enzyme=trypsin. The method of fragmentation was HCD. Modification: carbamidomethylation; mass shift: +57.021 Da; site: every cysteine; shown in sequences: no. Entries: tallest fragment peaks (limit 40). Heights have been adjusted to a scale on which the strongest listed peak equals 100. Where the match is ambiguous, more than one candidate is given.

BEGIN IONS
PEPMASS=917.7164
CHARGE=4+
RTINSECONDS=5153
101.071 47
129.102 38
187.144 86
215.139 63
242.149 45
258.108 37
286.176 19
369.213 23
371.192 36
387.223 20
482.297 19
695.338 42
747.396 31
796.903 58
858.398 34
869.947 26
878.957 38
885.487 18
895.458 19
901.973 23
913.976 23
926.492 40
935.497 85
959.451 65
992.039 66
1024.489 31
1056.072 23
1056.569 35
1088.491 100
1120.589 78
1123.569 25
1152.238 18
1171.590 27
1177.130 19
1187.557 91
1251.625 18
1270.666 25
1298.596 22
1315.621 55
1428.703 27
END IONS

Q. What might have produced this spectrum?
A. TLATIKEQNGDVKEAASILQELQVETYGSM(ox)EKK 90%

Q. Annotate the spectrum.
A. 101.071: immonium Q; 129.102: y1-H2O; 187.144: a2; 215.139: b2; 242.149: internal LQ; 258.108: internal EQ; 286.176: b3; 369.213: b4-H2O; 371.192: internal LQE; 387.223: b4; 482.297: b5-H2O; 695.338: y6; 747.396: b21 3+; 858.398: y7; 869.947: b17-H2O 2+; 878.957: b17 2+; 926.492: b18-H2O 2+; 935.497: b18 2+; 959.451: y8; 992.039: b19 2+; 1024.489: y9-CH4SO; 1056.072: b20 2+; 1056.569: b10; 1088.491: y9; 1120.589: b21 2+; 1123.569: y10-CH4SO; 1171.590: b11; 1177.130: b22 2+; 1187.557: y10; 1251.625: y11-CH4SO; 1270.666: b12; 1298.596: y11-NH3; 1315.621: y11; 1428.703: y12

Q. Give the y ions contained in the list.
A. y6, y7, y8, y9, y10, y11 and y12.